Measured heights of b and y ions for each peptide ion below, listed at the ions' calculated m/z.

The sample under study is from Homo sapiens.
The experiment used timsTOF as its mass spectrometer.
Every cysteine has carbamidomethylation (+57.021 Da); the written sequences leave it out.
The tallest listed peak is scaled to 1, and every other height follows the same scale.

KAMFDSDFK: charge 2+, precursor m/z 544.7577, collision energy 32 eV
- (294.18 : 0.37) <y2>
- (496.24 : 0.22) <y4>
- (611.27 : 0.63) <y5>
- (758.34 : 0.33) <y6>
- (795.33 : 1.00) <b7>
- (889.38 : 0.50) <y7>
- (960.41 : 0.39) <y8>

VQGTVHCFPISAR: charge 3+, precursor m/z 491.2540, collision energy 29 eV
- (333.19 : 0.55) <y3>
- (446.27 : 0.87) <y4>
- (494.25 : 0.80) <y8(2+)>
- (543.32 : 1.00) <y5>
- (594.30 : 0.48) <y10(2+)>
- (622.81 : 0.54) <y11(2+)>
- (686.84 : 0.92) <y12(2+)>
- (690.39 : 0.80) <y6>
- (782.36 : 0.60) <b7>
- (850.42 : 0.56) <y7>
- (987.48 : 0.20) <y8>
- (1086.55 : 0.41) <y9>

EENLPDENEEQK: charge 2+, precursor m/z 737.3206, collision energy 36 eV
- (259.09 : 1.00) <b2>
- (373.14 : 0.87) <b3>
- (533.26 : 0.93) <y4>
- (776.34 : 0.64) <y6>
- (891.37 : 0.12) <y7>
- (988.42 : 0.57) <y8>
- (1101.51 : 0.11) <y9>
- (1199.47 : 0.48) <b10>

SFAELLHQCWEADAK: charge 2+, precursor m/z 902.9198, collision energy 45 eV
- (235.11 : 0.82) <b2>
- (333.18 : 0.44) <y3>
- (404.21 : 0.60) <y4>
- (435.19 : 0.55) <b4>
- (533.26 : 0.44) <y5>
- (548.27 : 1.00) <b5>
- (661.36 : 0.28) <b6>
- (719.34 : 0.91) <y6>
- (798.41 : 0.58) <b7>
- (879.37 : 0.75) <y7>
- (926.47 : 0.48) <b8>
- (1007.43 : 0.48) <y8>
- (1144.48 : 0.52) <y9>
- (1257.57 : 0.15) <y10>
- (1272.58 : 0.86) <b10>
- (1401.63 : 0.17) <b11>
- (1499.69 : 0.18) <y12>

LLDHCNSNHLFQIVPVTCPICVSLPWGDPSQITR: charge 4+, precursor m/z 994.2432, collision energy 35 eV
- (351.20 : 0.48) <y6(2+)>
- (578.79 : 1.00) <y10(2+)>
- (676.31 : 0.30) <b11(2+)>
- (678.85 : 0.88) <y12(2+)>
- (701.39 : 0.69) <y6>
- (796.89 : 0.35) <b13(2+)>
- (816.42 : 0.40) <y7>
- (846.42 : 0.24) <b14(2+)>
- (873.44 : 0.30) <y8>
- (1075.02 : 0.30) <b18(2+)>
- (1156.57 : 0.26) <y10>

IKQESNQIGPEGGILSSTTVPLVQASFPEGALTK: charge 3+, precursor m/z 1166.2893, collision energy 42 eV
- (489.30 : 0.26) <y5>
- (669.84 : 0.63) <b13(2+)>
- (715.40 : 0.84) <y7>
- (729.40 : 0.40) <y14(2+)>
- (782.92 : 0.53) <b15(2+)>
- (826.44 : 0.51) <b16(2+)>
- (828.42 : 0.25) <b7>
- (971.00 : 0.34) <b19(2+)>
- (998.53 : 1.00) <b9>
- (1020.53 : 0.19) <b20(2+)>
- (1020.54 : 0.41) <y10>
- (1148.59 : 0.14) <y11>
- (1175.14 : 0.55) <b23(2+)>
- (1457.80 : 0.75) <y14>

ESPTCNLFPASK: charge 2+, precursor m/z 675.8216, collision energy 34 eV
- (402.23 : 1.00) <y4>
- (549.30 : 0.24) <y5>
- (776.43 : 0.88) <y7>
- (936.46 : 0.72) <y8>
- (1134.56 : 0.51) <y10>

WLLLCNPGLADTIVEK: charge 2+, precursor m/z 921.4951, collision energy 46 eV
- (300.17 : 0.23) <b2>
- (413.25 : 1.00) <b3>
- (526.34 : 0.38) <b4>
- (589.36 : 0.64) <y5>
- (686.37 : 0.19) <b5>
- (704.38 : 0.40) <y6>
- (775.42 : 0.47) <y7>
- (800.41 : 0.09) <b6>
- (888.50 : 0.21) <y8>
- (897.47 : 0.57) <b7>
- (945.53 : 0.50) <y9>
- (1042.58 : 0.62) <y10>
- (1067.57 : 0.26) <b9>
- (1156.62 : 0.26) <y11>
- (1253.63 : 0.09) <b11>
- (1316.65 : 0.18) <y12>

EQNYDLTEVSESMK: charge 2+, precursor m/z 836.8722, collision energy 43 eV
- (372.15 : 0.28) <b3>
- (494.23 : 0.56) <y4>
- (581.26 : 0.36) <y5>
- (650.24 : 0.66) <b5>
- (680.33 : 0.19) <y6>
- (809.37 : 0.39) <y7>
- (910.42 : 0.68) <y8>
- (993.42 : 0.38) <b8>
- (1023.50 : 0.22) <y9>
- (1138.53 : 0.20) <y10>
- (1301.59 : 0.22) <y11>
- (1415.64 : 1.00) <y12>

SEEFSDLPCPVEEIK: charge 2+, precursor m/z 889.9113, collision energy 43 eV
- (346.12 : 1.00) <b3>
- (493.19 : 0.67) <b4>
- (518.28 : 0.64) <y4>
- (617.35 : 0.73) <y5>
- (695.25 : 0.18) <b6>
- (714.40 : 0.52) <y6>
- (808.34 : 0.42) <b7>
- (874.43 : 0.42) <y7>
- (905.39 : 0.39) <b8>
- (971.49 : 0.63) <y8>
- (1065.42 : 0.46) <b9>
- (1084.57 : 0.25) <y9>
- (1199.60 : 0.18) <y10>
- (1286.63 : 0.25) <y11>

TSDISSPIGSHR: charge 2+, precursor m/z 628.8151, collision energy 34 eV
- (304.11 : 0.07) <b3>
- (456.23 : 0.51) <y4>
- (569.32 : 0.61) <y5>
- (666.37 : 0.57) <y6>
- (753.40 : 0.71) <y7>
- (840.43 : 1.00) <y8>
- (953.52 : 0.60) <y9>
- (1082.51 : 0.56) <b11>

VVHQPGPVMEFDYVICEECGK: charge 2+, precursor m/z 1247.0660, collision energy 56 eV
- (464.26 : 1.00) <b4>
- (561.31 : 0.65) <b5>
- (782.28 : 0.82) <y6>
- (895.36 : 0.73) <y7>
- (994.43 : 0.32) <y8>